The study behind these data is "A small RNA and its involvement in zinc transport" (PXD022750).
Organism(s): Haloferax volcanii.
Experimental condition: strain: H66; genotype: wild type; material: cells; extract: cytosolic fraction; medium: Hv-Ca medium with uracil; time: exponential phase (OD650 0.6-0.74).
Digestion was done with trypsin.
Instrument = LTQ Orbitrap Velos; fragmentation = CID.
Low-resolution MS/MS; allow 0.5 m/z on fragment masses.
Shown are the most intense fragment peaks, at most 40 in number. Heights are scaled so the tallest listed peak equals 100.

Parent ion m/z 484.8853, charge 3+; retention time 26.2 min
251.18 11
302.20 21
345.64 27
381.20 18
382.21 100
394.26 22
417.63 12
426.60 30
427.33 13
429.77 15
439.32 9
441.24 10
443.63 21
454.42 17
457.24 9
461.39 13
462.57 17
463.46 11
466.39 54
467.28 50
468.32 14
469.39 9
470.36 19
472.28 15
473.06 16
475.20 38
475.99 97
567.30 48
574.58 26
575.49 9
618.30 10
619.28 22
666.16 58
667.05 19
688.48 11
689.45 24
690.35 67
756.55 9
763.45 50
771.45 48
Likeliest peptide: IDDM(ox)QAPVGEPQH
Estimated probability: 90%
Mods: oxidation on M4
Elemental formula: C60H93N17O23S
Theoretical neutral mass: 1451.6351 Da
Explained intensity: 34%
Backbone bonds with an ion: 6 of 12
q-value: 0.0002
Measured neutral mass: 1451.634 Da
Assigned peaks:
251.18 11 none
302.20 21 none
345.64 27 b_6++
381.20 18 y_3
382.21 100 y_7++
394.26 22 b_7++
417.63 12 none
426.60 30 none
427.33 13 none
429.77 15 none
439.32 9 none
441.24 10 none
443.63 21 none
454.42 17 none
457.24 9 none
461.39 13 none
462.57 17 none
463.46 11 none
466.39 54 none
467.28 50 none
468.32 14 none
469.39 9 none
470.36 19 none
472.28 15 b_9++
473.06 16 none
475.20 38 none
475.99 97 none
567.30 48 y_5
574.58 26 none
575.49 9 none
618.30 10 none
619.28 22 b_5
666.16 58 none
667.05 19 none
688.48 11 none
689.45 24 none
690.35 67 b_6
756.55 9 none
763.45 50 y_7
771.45 48 none